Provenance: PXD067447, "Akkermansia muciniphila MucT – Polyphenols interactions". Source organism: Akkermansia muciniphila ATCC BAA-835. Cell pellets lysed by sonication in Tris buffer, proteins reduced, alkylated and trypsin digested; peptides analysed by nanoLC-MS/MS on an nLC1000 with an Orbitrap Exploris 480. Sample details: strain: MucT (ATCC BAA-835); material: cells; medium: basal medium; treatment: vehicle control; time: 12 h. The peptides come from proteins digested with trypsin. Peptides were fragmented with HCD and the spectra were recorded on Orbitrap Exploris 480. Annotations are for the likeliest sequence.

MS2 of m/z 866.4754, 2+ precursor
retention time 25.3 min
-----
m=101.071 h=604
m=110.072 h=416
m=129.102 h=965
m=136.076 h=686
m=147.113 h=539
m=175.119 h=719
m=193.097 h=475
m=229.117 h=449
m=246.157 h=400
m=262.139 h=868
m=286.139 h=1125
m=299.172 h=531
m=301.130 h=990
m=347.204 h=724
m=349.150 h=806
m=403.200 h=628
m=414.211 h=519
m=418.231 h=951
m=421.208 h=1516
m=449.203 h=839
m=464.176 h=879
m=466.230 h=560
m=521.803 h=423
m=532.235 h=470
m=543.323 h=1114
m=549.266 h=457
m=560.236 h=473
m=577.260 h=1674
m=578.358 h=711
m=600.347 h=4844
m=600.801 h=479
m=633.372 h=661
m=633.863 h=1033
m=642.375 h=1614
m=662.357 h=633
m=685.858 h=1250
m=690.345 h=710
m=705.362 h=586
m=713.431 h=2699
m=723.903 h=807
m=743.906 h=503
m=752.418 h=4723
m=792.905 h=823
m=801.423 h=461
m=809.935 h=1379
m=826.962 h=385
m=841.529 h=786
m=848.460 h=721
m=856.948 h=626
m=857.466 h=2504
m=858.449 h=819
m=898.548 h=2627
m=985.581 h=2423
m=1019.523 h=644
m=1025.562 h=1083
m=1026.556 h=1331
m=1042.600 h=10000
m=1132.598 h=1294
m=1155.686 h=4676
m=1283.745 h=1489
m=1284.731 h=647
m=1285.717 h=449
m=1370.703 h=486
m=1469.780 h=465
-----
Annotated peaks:
* 175.12 = y1 +R
* 246.16 = y2 +A
* 347.20 = y3 +T
* 543.32 = y5 +PV
* 600.35 = y6 +G
* 713.43 = y7 +I
* 841.53 = y8 +K
* 898.55 = y9 +G
* 985.58 = y10 +S
* 1042.60 = y11 +G
* 521.80 = y11(2+)
* 1155.69 = y12 +L
* 1283.75 = y13 +Q
* 642.38 = y13(2+)
* 723.90 = y14(2+) +Y
* 752.42 = y15(2+) +G
* 809.94 = y16(2+) +D
* 229.12 = b2 +LD
* 286.14 = b3 +G
* 449.20 = b4 +Y
* 577.26 = b5 +Q
* 690.35 = b6 +L
* 1019.52 = b10
* 1132.60 = b11 +I
* 743.91 = b15(2+)
* 633.37 = y13-H2O(2+)
* 633.86 = y13-NH3(2+)
* 801.42 = y16-NH3(2+)
* 560.24 = b5-NH3
* 1469.78 = b15-NH3
* 421.21 = a4
* 549.27 = a5
* 857.47 = precursor-H2O(2+)
* 299.17 = int. QLG
* 349.15 = int. GYQ
* 464.18 = int. DGYQ
* 101.07 = Q immonium
* 136.08 = Y immonium
ID: LDGYQLGSGKIGPVTAR
Posterior probability: 0.99
Alternative assignments: n/a
Modified residues: none | Calculated mass: 1730.9315 Da | Precursor error: +2.7 ppm | Intensity explained: 76%